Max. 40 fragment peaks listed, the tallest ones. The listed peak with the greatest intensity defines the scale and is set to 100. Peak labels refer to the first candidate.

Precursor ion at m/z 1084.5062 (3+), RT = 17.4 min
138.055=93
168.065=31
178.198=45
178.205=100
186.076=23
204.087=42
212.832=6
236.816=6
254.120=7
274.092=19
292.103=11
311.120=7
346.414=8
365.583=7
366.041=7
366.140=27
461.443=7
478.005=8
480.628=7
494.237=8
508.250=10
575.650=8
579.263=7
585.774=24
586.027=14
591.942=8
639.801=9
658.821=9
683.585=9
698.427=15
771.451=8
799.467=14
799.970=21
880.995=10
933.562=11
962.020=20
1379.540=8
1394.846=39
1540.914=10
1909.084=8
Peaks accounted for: no ion series assigned
Sequence: unidentified
Measured neutral mass: 3250.497 Da

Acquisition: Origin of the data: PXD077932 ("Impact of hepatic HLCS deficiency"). The sample under study is from Mus musculus. The sample: run type: fraction series; material: liver; genotype: Hlcs floxed; time: 24 h fasted; tmt mix: eGFP-injected control and iCre-injected Hlcs liver knockout; fraction: 4. Enzyme used for proteolysis: trypsin. The mass spectrometer used was Orbitrap Fusion Lumos, with HCD as the fragmentation method.